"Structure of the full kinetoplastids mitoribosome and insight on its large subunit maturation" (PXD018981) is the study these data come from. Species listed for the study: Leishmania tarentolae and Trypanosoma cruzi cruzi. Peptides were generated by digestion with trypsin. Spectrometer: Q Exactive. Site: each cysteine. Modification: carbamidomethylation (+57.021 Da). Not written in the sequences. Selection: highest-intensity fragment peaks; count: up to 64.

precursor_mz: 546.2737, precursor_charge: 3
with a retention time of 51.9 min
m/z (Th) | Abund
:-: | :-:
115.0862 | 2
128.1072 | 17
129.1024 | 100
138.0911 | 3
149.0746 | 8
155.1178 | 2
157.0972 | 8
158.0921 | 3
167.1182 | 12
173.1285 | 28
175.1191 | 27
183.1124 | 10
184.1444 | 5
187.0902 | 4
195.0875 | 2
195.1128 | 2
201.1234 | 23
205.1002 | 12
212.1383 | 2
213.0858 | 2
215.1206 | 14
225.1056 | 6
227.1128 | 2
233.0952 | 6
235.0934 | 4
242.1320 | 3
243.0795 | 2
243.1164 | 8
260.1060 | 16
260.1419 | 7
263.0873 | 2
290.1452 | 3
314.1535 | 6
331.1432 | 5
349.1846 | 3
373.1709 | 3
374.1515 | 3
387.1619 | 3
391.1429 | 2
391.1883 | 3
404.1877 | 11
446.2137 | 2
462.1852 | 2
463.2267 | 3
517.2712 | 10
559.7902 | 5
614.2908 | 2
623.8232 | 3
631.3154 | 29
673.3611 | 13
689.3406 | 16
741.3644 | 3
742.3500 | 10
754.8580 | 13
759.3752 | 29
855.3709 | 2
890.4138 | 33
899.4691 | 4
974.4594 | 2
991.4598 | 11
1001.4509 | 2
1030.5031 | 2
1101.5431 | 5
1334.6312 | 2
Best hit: KMMQAMSRPLNSSR
Chance of being right: 0.99
Mods: none
Molecular formula: C65H117N23O20S3
Calculated monoisotopic mass: 1635.8007 Da
Share of listed intensity explained: 23%
Bond coverage: 8 of 13
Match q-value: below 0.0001
Protein: Enoyl-CoA hydratase/isomerase domain-containing protein (LtaPh_3633800, A0A640KUU3)
Protein positions: 227-240
Taxon: Leishmania tarentolae
Precursor neutral mass: 1635.799 Da
Order not fixed by the main ion series: A5-R8, P9-L10
Assignments: y1-NH3+ at 158.0921 | y1+ at 175.1191 | b3-H2O++ at 187.0902 | b2-H2O+ at 242.1320 | b2-NH3+ at 243.1164 | b2+ at 260.1419 | internal MQA at 331.1432 | y3+ at 349.1846 | b3-H2O+ at 373.1709 | b3-NH3+ at 374.1515 | b3+ at 391.1883 | internal MMQA at 462.1852 | y4+ at 463.2267 | y10++ at 559.7902 | y11++ at 623.8232 | y6+ at 673.3611 | y12++ at 689.3406 | y13++ at 754.8580 | y8-NH3+ at 899.4691 | y9-NH3+ at 1030.5031 | y10-NH3+ at 1101.5431